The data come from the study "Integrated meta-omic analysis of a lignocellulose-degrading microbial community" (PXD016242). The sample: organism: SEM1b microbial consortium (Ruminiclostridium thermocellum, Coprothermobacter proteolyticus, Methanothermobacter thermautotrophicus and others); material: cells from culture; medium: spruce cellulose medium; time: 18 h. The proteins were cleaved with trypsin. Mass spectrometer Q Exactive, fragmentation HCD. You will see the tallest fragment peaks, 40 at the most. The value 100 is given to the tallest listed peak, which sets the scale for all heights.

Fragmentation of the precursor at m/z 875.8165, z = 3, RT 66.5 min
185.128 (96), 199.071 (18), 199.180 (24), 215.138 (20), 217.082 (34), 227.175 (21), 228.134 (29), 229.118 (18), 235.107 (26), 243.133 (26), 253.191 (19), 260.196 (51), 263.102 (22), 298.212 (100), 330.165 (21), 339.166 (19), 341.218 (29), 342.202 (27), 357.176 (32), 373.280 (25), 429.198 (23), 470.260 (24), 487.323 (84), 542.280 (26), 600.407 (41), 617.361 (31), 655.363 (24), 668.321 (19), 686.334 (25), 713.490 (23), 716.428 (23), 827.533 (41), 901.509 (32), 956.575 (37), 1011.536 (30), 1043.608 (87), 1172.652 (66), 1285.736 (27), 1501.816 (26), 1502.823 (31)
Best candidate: ALILDEPTSALSELESENLLNLLK
Est. probability: 0.99
Elemental formula: C116H197N27O41
Intensity explained: 82%
Backbone bonds with an ion: 15 of 23
From protein: ABC-type sugar (Aldose) transport system, ATPase component (mglA, B5Y8T1)
Protein positions: 165-188
Taxon: Coprothermobacter proteolyticus
Neutral mass: 2624.428 Da
Order taken from the database: A1-L2, L4-E6, P7-A10, S12-E13, L23-K24
Ions assigned:
y2	260.196
y3	373.280
y4	487.323
y5	600.407
y6	713.490
y7	827.533
y8	956.575
y9	1043.608
y10	1172.652
y11	1285.736
y13	1501.816
b2	185.128
b3	298.212
b6	655.363
b10	1011.536
SE-H2O internal	199.071
LI-CO internal	199.180
EL-CO internal	215.138
SE internal	217.082
LI internal	227.175
NL internal	228.134
LD internal	229.118
EL internal	243.133
LSE internal	330.165
ENL-H2O internal	339.166
NLL internal	341.218
ILD internal	342.202
ENL internal	357.176
ENLL internal	470.260
y13 M+1	1502.823